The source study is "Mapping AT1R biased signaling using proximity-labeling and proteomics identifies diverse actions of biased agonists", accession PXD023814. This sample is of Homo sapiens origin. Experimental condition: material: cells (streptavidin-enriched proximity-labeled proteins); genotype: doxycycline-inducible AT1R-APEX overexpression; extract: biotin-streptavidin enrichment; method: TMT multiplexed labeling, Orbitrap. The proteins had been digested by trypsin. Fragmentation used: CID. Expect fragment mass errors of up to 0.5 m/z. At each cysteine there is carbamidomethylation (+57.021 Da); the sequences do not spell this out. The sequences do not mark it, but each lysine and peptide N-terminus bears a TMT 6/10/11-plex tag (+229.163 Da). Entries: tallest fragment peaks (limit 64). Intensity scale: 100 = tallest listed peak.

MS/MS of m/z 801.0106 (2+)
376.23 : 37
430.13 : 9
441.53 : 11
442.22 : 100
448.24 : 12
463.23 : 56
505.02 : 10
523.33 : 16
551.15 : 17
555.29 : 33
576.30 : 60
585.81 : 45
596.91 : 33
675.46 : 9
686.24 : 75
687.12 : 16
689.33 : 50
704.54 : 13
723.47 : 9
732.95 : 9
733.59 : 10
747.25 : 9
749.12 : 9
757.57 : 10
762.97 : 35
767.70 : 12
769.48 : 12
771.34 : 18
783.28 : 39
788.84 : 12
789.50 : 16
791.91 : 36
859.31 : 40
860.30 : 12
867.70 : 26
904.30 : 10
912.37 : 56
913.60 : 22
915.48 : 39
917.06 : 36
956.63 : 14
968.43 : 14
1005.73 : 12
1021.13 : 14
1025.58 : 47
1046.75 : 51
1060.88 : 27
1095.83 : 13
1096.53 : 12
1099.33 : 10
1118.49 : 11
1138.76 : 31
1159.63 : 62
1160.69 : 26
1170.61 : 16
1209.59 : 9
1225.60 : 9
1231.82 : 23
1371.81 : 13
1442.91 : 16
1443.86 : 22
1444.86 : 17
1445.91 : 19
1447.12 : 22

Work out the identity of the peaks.
376.23 -> y1 | 442.22 -> b2 | 463.23 -> y2 | 555.29 -> b3 | 576.30 -> y3 | 686.24 -> b4 | 687.12 -> b4 isotope | 689.33 -> y4 | 791.91 -> prec-H2O++ | 912.37 -> b6 | 915.48 -> y6 | 1025.58 -> b7 | 1046.75 -> y7 | 1138.76 -> b8 | 1159.63 -> y8 | 1160.69 -> y8 isotope | 1225.60 -> b9

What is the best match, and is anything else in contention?
PDIMIILLSK (99%)

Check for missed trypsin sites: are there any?
None present.

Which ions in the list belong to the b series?
b2, b3, b4, b6, b7, b8 and b9.